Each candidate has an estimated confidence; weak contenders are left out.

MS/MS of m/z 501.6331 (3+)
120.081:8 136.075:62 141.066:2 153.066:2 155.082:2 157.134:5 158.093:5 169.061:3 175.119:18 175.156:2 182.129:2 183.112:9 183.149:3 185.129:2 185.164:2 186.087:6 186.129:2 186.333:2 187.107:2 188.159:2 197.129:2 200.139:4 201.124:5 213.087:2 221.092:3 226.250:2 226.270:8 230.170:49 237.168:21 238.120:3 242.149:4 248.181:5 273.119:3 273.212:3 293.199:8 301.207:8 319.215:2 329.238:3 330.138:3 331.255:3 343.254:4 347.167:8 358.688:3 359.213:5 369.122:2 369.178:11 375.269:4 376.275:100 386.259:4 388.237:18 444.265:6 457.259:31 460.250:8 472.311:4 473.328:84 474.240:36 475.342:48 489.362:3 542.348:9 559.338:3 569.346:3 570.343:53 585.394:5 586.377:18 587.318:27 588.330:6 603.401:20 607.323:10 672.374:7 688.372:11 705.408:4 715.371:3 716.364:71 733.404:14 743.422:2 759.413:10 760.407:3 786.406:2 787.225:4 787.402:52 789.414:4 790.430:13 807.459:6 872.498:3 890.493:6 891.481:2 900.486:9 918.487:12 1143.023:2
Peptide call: (tmt)-EDLEALQVK(tmt) (firm)
Modified residues: a TMT 6/10/11-plex tag on the N-terminus and a TMT 6/10/11-plex tag on K9; Molecular formula: C61[13C]8H117N13[15N]2O21; Precursor mass error: +1.1 ppm; Share of listed intensity explained: 44%; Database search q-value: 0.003; From protein: Exostosin-2 (EXT2, Q93063); Location: 267-275; Stretches of unproven order: none
Identified fragments: 230.170 intact tag; 359.213 b1+; 376.275 y1+; 474.240 b2+; 475.342 y2+; 585.394 y3-H2O+; 586.377 y3-NH3+; 587.318 b3+; 603.401 y3+; 688.372 a4+; 716.364 b4+; 759.413 a5+; 787.402 b5+; 900.486 b6+

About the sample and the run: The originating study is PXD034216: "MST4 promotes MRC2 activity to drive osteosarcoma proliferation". This sample is of Homo sapiens origin. Sample details: strain: SaOS-2; material: osteosarcoma cells; tmt mix: MST4 overexpression and empty vector control, three replicates each. Cleavage enzyme: trypsin. Recorded with HCD fragmentation (instrument: Orbitrap Fusion).